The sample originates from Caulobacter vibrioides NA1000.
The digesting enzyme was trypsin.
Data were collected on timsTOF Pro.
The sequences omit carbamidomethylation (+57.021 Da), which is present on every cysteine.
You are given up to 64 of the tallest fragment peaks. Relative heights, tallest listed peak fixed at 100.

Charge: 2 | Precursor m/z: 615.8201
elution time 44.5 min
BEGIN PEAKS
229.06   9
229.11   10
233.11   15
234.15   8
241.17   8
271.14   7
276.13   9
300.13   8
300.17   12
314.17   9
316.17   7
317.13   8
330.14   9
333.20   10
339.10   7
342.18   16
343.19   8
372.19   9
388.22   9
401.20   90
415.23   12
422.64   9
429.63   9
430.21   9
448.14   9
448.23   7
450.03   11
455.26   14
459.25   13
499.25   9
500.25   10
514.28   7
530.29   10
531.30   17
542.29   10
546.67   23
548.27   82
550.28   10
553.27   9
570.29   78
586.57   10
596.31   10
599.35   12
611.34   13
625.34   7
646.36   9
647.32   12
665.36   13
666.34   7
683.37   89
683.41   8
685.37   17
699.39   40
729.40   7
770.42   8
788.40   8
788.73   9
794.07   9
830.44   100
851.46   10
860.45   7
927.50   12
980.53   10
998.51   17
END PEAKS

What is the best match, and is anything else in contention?
DIAAQAIFPAVD
Certainty: almost certain, 99%

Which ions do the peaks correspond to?
* 229.11 = b2
* 233.11 = y2
* 271.14 = int. AAQ
* 316.17 = int. FPA
* 342.18 = int. AAQA
* 401.20 = y4
* 415.23 = int. FPAV
* 499.25 = b5
* 542.29 = a6
* 548.27 = y5
* 553.27 = b6-NH3
* 570.29 = b6
* 665.36 = b7-H2O
* 666.34 = b7-NH3
* 683.37 = b7
* 830.44 = b8
* 860.45 = y8
* 927.50 = b9
* 980.53 = b10-H2O

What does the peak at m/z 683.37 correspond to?
m/z 683.37 corresponds to b7, i.e. the first 7 residues (DIAAQAI), charge 1+.

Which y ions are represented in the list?
y2, y4, y5 and y8.